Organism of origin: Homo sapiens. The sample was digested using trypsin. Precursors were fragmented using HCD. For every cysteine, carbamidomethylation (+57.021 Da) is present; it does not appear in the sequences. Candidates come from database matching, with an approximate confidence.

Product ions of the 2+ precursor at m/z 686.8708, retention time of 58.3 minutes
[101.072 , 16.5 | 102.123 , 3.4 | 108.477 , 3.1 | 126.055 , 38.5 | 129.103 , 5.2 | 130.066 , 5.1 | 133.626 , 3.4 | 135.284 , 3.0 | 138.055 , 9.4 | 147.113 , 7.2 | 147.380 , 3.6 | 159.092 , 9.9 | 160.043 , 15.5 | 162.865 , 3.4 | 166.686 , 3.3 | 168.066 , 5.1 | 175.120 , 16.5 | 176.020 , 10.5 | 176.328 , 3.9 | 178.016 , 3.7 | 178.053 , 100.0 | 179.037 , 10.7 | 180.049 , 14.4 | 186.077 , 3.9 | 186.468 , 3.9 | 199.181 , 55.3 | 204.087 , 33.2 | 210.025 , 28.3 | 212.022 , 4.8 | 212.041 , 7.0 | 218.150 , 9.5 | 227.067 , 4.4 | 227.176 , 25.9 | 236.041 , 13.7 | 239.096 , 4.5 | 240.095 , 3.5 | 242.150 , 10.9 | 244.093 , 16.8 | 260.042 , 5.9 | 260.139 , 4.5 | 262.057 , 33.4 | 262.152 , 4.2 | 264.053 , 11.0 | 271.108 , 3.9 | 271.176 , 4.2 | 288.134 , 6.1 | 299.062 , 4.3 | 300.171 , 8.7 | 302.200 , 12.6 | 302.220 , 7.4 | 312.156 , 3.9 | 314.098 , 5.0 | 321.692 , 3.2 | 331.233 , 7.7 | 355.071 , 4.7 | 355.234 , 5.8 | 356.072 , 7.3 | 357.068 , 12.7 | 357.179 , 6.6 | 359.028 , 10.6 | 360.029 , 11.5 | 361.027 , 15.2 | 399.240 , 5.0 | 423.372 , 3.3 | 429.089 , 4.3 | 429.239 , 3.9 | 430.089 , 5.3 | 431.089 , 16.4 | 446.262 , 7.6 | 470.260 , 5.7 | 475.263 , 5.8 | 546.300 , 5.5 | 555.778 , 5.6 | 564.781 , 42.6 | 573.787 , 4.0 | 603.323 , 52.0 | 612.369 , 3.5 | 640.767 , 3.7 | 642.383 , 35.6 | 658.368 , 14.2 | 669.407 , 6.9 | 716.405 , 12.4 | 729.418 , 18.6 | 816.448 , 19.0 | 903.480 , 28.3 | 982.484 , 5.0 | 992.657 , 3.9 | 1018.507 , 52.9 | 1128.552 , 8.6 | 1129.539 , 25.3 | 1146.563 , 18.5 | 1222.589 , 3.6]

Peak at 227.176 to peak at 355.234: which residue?
gap=128.058; residue=glutamine (Q); residue mass=128.059

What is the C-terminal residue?
K, lysine.

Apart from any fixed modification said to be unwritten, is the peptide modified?
No, none to report.

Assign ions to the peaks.
147.113 y1, 218.150 y2, 331.233 y3, 446.262 y4, 642.383 y6, 321.692 y6++, 729.418 y7, 816.448 y8, 903.480 y9, 1018.507 y10, 1146.563 y11, 573.787 y11++, 227.176 b2, 355.234 b3, 470.260 b4, 129.103 y1-H2O, 429.239 y4-NH3, 1128.552 y11-H2O, 1129.539 y11-NH3, 564.781 y11-H2O++, 199.181 a2, 312.156 internal PVD, 357.179 internal LQD, 101.072 imm(Q)

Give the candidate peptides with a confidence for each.
LLQDSSSPVDLAK
How sure: 0.99

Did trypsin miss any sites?
None.

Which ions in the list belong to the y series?
y1, y2, y3, y4, y6, y7, y8, y9, y10 and y11.

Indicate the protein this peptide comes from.
Nuclear receptor coactivator 2 (NCOA2, Q15596), residues 693 to 705.

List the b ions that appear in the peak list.
b2, b3 and b4.